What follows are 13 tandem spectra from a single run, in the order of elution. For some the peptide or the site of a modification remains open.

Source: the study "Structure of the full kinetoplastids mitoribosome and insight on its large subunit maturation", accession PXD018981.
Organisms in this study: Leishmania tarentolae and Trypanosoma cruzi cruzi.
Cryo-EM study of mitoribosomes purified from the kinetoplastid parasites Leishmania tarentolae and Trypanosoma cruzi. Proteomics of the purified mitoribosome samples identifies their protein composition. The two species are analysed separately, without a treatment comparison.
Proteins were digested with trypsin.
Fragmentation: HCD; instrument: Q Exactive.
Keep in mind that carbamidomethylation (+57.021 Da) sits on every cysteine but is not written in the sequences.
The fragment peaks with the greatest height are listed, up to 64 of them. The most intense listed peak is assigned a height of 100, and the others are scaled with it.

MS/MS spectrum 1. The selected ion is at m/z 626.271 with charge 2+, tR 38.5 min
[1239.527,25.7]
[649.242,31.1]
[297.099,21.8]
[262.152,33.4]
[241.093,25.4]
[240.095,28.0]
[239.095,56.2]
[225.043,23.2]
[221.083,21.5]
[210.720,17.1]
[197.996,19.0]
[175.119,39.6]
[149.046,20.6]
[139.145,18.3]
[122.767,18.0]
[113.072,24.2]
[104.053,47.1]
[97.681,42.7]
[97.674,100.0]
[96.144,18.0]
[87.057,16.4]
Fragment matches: nothing assigned
Best candidate: none found

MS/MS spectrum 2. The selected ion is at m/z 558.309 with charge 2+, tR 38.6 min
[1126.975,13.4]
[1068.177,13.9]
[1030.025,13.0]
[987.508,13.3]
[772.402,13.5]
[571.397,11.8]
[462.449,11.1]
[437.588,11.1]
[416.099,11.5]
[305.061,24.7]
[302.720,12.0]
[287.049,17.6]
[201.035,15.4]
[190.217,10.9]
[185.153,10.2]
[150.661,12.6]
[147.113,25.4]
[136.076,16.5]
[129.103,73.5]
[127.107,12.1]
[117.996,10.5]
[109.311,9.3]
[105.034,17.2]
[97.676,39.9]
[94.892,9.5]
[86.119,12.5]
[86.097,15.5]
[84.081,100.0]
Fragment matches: imm. K-NH3 at 84.08, imm. L/I at 86.10, y1-H2O at 129.10, imm. Y at 136.08, y1 at 147.11, y6 at 772.40, y8 at 987.51
Best candidate: KSKYDYLAK
Certainty: 70%
Not ruled out: anything else (confidence 30%)

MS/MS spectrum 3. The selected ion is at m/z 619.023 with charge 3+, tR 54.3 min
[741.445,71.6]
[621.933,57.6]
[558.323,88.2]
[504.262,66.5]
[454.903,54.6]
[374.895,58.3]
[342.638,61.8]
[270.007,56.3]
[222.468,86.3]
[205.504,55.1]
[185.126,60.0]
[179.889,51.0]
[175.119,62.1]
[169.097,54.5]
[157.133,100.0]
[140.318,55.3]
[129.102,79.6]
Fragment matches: nothing assigned
Best candidate: unidentified

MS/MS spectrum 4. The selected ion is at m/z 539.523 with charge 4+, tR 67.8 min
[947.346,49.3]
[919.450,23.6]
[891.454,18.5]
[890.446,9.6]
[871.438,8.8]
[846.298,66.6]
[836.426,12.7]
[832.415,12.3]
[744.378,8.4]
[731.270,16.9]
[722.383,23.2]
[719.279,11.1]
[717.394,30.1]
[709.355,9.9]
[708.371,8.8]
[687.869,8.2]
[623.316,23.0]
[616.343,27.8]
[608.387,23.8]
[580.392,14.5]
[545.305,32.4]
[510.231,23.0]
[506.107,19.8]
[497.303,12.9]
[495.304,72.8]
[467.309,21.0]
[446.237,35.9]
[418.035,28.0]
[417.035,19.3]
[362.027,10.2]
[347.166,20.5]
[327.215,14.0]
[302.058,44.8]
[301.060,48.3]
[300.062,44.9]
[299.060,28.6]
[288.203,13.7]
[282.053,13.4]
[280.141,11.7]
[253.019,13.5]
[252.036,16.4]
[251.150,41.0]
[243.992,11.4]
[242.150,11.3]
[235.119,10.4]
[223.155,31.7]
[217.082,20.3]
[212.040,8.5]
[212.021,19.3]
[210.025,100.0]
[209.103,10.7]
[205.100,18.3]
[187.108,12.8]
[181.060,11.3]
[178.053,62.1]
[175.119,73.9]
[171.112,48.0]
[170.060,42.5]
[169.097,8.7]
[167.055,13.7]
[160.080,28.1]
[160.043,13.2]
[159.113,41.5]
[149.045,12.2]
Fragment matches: nothing assigned
Best candidate: none found
Some peaks fit a peptide that may have been co-isolated: RVAPALQTGSPTHQLEYQR (4+), giving y1 at 175.12, b3 at 327.22, b5 at 495.30, b6 at 608.39, y5 at 708.37, y6 at 836.43

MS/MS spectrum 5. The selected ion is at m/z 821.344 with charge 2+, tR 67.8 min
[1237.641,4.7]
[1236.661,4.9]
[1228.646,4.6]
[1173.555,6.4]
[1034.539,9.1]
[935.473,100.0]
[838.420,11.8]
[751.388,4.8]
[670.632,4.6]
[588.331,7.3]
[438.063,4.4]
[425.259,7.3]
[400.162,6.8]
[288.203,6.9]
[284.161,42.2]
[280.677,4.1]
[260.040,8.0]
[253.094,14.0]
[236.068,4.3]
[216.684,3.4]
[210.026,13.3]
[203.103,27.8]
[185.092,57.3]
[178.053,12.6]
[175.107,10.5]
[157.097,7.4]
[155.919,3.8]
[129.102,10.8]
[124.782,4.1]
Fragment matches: nothing assigned
Best candidate: none found

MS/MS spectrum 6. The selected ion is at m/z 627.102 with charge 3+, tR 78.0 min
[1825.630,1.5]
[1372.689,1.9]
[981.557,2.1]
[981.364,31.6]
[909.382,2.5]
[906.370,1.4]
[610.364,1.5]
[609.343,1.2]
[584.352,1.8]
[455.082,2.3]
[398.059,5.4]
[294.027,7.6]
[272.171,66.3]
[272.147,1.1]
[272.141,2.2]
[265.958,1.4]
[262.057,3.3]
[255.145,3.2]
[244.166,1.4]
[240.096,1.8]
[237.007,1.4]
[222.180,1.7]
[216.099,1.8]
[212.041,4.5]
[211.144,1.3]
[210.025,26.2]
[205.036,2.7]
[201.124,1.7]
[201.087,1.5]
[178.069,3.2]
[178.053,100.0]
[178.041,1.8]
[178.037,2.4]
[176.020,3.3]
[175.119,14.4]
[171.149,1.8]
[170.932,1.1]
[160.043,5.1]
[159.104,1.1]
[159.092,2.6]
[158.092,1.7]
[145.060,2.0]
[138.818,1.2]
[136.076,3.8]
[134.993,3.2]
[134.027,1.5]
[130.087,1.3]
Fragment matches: nothing assigned
Best candidate: not identified

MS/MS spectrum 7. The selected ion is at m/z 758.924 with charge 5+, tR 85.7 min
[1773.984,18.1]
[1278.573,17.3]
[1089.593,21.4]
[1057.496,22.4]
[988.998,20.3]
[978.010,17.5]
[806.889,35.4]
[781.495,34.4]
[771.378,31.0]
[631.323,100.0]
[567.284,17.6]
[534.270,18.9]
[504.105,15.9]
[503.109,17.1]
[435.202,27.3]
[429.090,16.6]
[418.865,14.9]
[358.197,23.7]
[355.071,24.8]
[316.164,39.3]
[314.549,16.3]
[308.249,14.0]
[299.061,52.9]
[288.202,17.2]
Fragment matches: nothing assigned
Best candidate: not identified

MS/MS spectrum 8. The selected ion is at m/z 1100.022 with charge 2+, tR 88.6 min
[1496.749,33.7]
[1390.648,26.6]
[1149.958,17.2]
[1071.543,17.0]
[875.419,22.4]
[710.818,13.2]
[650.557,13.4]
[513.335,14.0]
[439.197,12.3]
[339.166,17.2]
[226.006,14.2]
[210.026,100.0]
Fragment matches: b3-NH3 at 339.17, y8 at 875.42, y10 at 1071.54, y15 at 1496.75
Best candidate: QLNMSEPADAAPVPTADTNTR
Certainty: 60%
Not ruled out: anything else (confidence 40%)

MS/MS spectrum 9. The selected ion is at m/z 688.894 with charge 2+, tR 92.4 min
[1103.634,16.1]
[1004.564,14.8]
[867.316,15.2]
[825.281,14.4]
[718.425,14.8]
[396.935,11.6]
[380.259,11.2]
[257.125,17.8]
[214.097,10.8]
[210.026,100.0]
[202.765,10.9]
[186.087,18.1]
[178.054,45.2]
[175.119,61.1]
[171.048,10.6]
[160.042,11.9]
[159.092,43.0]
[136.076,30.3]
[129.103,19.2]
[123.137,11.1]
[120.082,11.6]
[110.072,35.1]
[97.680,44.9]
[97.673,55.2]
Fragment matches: imm. F at 120.08, imm. Y at 136.08, y1 at 175.12, b3 at 186.09, b4 at 257.13, y6 at 718.43, y8-NH3 at 1004.56, y9-NH3 at 1103.63
Best candidate: AGGAVFRGPLLYR
Certainty: 90%
Mods: none
Theoretical neutral mass: 1375.7725 Da

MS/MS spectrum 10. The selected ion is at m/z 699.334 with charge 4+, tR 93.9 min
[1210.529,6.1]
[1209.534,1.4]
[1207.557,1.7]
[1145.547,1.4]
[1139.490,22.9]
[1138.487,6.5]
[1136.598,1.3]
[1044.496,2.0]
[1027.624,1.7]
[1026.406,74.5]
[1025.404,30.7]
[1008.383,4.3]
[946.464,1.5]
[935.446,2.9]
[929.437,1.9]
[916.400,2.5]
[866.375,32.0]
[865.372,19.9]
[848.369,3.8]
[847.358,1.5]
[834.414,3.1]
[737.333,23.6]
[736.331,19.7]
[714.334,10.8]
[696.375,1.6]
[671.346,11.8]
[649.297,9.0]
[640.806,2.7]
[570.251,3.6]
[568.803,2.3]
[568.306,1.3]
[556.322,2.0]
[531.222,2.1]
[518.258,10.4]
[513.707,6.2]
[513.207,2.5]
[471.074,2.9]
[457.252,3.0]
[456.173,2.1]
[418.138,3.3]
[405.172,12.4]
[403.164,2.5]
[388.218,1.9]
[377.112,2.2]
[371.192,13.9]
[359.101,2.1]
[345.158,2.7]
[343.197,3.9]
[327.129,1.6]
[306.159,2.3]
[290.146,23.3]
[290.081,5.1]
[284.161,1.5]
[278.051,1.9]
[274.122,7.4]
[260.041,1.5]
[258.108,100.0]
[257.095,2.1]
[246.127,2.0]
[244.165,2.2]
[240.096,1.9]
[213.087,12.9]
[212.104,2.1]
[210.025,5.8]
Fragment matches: nothing assigned
Best candidate: no reliable match
Some peaks fit a peptide that may have been co-isolated: DAALCESMLDDR (2+), giving b3 at 258.11, y2 at 290.15, b4 at 371.19, y3 at 405.17, y4 at 518.26, b5 at 531.22, y5 at 649.30, y6 at 736.33, y7 at 865.37, y8 at 1025.40, y9 at 1138.49

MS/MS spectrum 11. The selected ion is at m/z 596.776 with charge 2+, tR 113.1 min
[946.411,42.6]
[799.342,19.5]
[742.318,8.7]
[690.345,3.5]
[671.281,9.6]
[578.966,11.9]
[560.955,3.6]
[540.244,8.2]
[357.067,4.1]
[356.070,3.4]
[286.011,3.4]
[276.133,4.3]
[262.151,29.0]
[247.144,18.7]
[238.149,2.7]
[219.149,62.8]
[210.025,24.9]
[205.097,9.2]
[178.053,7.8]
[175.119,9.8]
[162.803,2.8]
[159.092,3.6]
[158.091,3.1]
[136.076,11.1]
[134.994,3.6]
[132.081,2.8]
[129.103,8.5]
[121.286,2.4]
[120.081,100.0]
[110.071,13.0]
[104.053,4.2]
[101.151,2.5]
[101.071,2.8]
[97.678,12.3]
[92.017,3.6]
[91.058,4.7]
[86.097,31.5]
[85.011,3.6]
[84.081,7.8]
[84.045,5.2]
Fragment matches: nothing assigned
Best candidate: no reliable match

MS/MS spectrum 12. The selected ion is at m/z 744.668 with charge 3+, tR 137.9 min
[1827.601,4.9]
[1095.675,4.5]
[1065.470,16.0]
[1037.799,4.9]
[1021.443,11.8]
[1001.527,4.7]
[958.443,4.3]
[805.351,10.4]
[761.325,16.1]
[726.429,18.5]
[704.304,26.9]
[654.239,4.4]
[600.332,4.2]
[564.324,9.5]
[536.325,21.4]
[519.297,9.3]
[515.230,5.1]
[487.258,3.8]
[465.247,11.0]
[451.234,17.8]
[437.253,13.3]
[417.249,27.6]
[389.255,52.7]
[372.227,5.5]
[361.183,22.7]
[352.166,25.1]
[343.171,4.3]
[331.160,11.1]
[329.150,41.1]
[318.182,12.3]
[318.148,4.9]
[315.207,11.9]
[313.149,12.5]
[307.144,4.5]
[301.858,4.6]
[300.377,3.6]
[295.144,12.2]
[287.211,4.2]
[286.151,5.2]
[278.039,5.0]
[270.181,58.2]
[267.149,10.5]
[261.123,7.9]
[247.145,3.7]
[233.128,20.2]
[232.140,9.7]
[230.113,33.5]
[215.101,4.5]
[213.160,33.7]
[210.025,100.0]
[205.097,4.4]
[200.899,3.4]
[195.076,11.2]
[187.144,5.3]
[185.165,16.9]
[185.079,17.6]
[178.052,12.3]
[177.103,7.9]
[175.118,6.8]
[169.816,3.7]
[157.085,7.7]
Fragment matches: nothing assigned
Best candidate: unassigned

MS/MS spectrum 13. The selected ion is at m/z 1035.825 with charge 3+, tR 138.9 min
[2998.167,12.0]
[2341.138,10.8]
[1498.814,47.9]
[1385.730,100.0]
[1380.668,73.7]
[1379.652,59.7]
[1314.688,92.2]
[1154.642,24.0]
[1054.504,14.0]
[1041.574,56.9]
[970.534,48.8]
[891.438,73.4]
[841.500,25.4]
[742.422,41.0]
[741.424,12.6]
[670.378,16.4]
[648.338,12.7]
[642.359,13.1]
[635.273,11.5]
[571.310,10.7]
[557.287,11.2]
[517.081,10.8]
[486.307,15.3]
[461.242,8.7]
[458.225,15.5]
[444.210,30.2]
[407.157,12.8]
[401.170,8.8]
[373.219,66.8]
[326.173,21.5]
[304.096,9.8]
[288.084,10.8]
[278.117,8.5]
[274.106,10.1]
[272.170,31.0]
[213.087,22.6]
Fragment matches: nothing assigned
Best candidate: unknown